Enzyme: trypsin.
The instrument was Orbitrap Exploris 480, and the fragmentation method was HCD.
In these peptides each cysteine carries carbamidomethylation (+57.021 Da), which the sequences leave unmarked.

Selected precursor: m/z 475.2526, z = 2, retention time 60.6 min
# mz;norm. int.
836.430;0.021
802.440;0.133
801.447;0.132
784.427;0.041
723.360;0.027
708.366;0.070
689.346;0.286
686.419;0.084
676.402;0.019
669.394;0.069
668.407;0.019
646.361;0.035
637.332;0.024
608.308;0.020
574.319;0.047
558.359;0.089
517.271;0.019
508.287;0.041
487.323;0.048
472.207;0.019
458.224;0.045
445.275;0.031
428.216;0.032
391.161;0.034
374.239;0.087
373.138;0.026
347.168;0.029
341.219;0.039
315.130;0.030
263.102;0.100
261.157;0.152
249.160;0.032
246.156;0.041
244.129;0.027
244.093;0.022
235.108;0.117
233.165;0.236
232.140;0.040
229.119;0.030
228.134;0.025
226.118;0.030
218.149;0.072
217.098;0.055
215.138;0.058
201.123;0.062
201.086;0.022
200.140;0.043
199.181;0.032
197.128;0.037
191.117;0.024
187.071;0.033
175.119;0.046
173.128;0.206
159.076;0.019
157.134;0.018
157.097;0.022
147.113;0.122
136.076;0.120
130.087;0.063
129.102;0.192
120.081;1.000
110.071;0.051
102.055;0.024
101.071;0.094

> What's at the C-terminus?
K, lysine.

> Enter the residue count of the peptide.
9 residues long.

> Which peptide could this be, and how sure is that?
  FLDEAGVAK, probability 0.99

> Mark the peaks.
{"imm F": 120.081, "y7": 689.346, "a2": 233.165, "y1-H2O": 129.102, "b2": 261.157, "y1": 147.113, "y4": 374.239, "y2": 218.149, "y1-NH3": 130.087, "y2-NH3": 201.123, "y6": 574.319, "y2-H2O": 200.140, "y8-H2O": 784.427, "y5": 445.275, "internal LD": 229.119, "internal DEAG": 373.138, "internal AGV": 228.134, "imm E": 102.055, "internal GV": 157.097, "internal EA": 201.086}
Looks chimeric with: FDQALLNK (2+), giving b2 263.102, b3 391.161, y4 487.323, y5 558.359, y6 686.419, y7 801.447